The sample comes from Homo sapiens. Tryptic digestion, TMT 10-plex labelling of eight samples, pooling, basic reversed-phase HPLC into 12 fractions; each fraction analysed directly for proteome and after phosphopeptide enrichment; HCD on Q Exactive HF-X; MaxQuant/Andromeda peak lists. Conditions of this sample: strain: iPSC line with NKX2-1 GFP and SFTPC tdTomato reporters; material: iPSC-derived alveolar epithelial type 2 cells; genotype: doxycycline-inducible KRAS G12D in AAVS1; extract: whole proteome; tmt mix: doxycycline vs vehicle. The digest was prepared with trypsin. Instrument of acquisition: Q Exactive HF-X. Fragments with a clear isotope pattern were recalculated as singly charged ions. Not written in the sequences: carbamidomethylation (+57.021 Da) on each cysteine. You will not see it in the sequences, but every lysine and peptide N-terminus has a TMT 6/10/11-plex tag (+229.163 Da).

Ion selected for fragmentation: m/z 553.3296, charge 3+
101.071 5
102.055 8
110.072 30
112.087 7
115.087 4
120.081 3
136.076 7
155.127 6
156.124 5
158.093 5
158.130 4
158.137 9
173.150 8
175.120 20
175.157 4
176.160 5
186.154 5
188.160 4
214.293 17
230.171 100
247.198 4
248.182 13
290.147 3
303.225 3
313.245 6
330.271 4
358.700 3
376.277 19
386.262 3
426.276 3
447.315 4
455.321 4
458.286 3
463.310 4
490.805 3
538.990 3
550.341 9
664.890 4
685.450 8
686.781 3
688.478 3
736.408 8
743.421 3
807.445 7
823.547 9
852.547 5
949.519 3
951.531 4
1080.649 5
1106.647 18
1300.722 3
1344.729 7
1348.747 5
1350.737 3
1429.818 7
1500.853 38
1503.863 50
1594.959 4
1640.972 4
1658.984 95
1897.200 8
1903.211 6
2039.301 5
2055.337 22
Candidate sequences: {"TKYAGESSK": "90%"}
Molecular formula: C65[13C]12H127N14[15N]3O22
Theoretical neutral mass: 1656.9655 Da
Backbone bonds with an ion: 6 of 8
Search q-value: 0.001
From protein: Protein TANC2 (TANC2, Q9HCD6)
Order not shown by the fragments: T1-K2, G5-E6
Fragment ions: 230.171 is cleaved tag | 376.277 is y(1) | 823.547 is a(3) | 550.341 is y(3) | 102.055 is immonium E | 736.408 is y(5) | 807.445 is y(6) | 136.076 is immonium Y | 463.310 is y(2) | 426.276 is b(3) 2+ | 688.478 is b(2) | 303.225 is a(1)